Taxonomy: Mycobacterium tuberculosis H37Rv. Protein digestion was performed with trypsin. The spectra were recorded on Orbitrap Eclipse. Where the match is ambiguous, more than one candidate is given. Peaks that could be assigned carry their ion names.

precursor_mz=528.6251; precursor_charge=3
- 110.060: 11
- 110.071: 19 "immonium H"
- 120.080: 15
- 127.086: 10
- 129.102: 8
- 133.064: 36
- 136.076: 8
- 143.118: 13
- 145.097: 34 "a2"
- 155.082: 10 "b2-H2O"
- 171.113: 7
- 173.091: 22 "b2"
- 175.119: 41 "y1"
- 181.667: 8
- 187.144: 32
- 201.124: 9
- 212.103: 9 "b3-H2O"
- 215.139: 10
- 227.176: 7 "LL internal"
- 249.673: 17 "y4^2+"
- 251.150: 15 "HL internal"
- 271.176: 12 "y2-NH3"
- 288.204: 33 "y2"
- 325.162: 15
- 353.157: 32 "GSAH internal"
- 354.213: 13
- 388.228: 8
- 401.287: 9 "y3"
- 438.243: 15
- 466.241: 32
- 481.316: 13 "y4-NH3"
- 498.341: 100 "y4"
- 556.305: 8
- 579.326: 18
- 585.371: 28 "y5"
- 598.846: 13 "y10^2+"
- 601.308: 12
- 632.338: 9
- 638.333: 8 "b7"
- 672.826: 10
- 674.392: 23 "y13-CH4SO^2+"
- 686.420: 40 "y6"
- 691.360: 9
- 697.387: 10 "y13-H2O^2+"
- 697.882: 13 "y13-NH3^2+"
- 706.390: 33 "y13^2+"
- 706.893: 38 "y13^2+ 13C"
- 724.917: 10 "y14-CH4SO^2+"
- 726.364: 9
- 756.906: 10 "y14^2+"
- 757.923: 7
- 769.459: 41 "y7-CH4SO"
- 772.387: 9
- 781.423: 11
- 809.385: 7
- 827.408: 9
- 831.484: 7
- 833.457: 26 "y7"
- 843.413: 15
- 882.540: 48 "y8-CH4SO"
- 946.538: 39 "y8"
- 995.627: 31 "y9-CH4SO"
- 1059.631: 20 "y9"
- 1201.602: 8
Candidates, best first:
* ATGSAHLLM[Oxidation]TSPLLR [99%]
Theoretical neutral mass: 1582.8501 Da | Explained intensity: 67% | Cleavages seen: 12 of 14 | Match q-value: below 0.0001 | Protein: ESX-3 secretion system protein EccC3 (eccC3, P9WNA9) | Species: Mycobacterium tuberculosis | Observed mass: 1582.853 Da | Order taken from the database: G3-A5